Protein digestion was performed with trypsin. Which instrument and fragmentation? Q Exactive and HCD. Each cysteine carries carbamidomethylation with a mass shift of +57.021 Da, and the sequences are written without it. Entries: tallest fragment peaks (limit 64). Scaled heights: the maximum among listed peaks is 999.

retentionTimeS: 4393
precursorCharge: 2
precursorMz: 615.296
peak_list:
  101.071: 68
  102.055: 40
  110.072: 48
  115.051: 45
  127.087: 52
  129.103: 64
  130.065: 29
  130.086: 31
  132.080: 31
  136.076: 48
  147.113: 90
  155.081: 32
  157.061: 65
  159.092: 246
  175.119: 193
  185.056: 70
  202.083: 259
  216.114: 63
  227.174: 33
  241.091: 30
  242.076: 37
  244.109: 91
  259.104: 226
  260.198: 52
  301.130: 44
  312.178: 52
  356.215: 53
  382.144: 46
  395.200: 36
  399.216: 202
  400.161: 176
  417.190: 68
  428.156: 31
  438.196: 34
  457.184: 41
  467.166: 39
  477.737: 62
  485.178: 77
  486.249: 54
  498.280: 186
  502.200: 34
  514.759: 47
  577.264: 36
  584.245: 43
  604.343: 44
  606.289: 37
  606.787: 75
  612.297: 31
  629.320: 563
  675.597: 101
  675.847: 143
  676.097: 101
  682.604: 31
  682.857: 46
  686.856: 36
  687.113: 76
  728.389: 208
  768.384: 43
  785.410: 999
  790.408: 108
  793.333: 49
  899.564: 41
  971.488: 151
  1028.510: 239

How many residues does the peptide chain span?
The peptide is 11 residues long.

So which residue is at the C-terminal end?
Arginine, symbol R.

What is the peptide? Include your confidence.
SNGWGVMVSHR (99%)

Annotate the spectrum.
- immonium H, 110.072
- immonium W, 159.092
- y(1), 175.119
- b(2)-17, 185.056
- b(2), 202.083
- internal-GW-28, 216.114
- b(3)-18, 241.091
- b(3)-17, 242.076
- internal-GW, 244.109
- b(3), 259.104
- internal-GWG, 301.130
- y(2), 312.178
- b(4)-17, 428.156
- y(8)-17^2, 477.737
- b(5)-17, 485.178
- y(8)^2, 486.249
- y(4), 498.280
- b(5), 502.200
- y(9)^2, 514.759
- b(6)-17, 584.245
- p-18^2, 606.289
- p-17^2, 606.787
- y(5)-17, 612.297
- y(5), 629.320
- y(6), 728.389
- y(7)-17, 768.384
- y(7), 785.410
- y(8), 971.488
- y(9), 1028.510

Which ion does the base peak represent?
The ion y(7) accounts for m/z 785.410: the last 7 residues (GVMVSHR), charge 1+.

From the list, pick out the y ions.
y1, y2, y4, y5, y6, y7, y8 and y9.

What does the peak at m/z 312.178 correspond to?
m/z 312.178, ion y(2), the last 2 residues (HR), charge 1+.

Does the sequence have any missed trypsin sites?
None were missed.